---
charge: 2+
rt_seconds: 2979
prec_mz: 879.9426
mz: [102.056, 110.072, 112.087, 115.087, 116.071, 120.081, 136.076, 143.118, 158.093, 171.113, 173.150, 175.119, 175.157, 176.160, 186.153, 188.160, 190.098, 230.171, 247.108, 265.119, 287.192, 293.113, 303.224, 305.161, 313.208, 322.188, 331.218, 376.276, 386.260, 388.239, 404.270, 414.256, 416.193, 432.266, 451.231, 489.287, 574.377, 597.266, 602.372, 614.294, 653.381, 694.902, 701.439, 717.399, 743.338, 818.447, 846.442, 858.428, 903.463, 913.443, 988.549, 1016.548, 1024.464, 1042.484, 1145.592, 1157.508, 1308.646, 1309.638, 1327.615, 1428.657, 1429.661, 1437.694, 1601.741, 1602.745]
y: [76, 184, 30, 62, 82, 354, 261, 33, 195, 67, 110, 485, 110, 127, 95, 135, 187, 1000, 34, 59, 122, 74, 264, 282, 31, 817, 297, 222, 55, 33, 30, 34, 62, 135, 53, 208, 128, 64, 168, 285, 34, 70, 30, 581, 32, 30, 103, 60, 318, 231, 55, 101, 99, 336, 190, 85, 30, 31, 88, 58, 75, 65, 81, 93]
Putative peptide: (+229.16)-TTGLDEGLEYEFR
ID confidence: confident, 99%
Other candidates: none close
Elemental formula: C75[13C]4H120N17[15N]O27
Mass error: +1.8 ppm
Intensity explained: 79%
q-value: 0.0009
Taxon: Mus musculus
Interpreted peaks:
y1+	175.119
y2+	322.188
y3+	451.231
y4+	614.294
y5+	743.338
y7+	913.443
y8+	1042.484
y9+	1157.508
y11+	1327.615
y12+	1428.657
b1+	331.218
b2+	432.266
b3+	489.287
b4+	602.372
b5+	717.399
b6+	846.442
b7+	903.463
b8+	1016.548
b9+	1145.592
b10+	1308.646
b11+	1437.694
y1-NH3+	158.093
y2-NH3+	305.161
y4-NH3+	597.266
b2-H2O+	414.256
a1+	303.224
a2+	404.270
a4+	574.377
a6+	818.447
a8+	988.549
int(GL-CO)	143.118
int(GL)	171.113
int(EY-CO)	265.119
int(EY)	293.113
immonium E	102.056
immonium R-NH3	112.087
immonium F	120.081
immonium Y	136.076
whole tag	230.171
b10+ isotope	1309.638
y12+ isotope	1429.661

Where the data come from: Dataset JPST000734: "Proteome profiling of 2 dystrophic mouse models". The sample analysed here came from Mus musculus. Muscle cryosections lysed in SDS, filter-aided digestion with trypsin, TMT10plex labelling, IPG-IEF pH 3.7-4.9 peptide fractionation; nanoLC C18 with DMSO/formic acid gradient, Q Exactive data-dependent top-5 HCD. Conditions of this sample: strain: C57BL/6 background; material: tibialis anterior muscle; health: mixed: healthy and Duchenne muscular dystrophy models; time: 16 weeks of age; multiplexed genotypes: wild type, mdx, mdx52 (3 mice each); fraction: IEF fraction 65. The digestion used trypsin. For these measurements the instrument was Q Exactive and fragmentation was done by HCD.